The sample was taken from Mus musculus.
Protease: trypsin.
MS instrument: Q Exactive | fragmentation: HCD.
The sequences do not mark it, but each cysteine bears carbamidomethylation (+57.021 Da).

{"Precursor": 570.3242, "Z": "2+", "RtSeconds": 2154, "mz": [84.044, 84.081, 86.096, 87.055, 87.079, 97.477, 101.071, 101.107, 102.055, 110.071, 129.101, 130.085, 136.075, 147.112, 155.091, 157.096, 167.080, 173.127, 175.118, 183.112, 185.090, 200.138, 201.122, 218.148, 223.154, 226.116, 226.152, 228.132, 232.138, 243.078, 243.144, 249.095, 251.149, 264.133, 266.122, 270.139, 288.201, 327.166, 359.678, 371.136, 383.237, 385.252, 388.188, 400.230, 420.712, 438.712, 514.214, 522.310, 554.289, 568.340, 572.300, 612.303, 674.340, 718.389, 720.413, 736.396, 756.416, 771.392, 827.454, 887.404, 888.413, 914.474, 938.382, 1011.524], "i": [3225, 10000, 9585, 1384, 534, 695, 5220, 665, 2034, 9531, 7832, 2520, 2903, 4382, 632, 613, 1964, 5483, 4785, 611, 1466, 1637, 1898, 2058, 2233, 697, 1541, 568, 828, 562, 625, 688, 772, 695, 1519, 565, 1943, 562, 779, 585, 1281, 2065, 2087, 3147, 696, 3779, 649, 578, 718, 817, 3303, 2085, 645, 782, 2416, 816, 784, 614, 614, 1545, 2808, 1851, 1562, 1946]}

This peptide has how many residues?
Peptide length = 11 residues.

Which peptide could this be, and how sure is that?
KPSAALPEQAK
Confidence: 99%

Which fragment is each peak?
y1 (147.112), y2 (218.148), y5 (572.300), y7 (756.416), y8 (827.454), b2 (226.152), b5^2 (228.132), b6 (568.340), y1-H2O (129.101), y1-NH3 (130.085), y2-H2O (200.138), y2-NH3 (201.122), y5-H2O (554.289), a1 (101.107), int(PSAA) (327.166), imm. E-H2O (84.044), imm. K-NH3 (84.081), imm. L/I (86.096), imm. Q (101.071), imm. E (102.055)

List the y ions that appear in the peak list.
y1, y2, y5, y7 and y8.

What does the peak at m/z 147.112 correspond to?
m/z 147.112 is due to y1, that is, the last residue (K), charge 1+.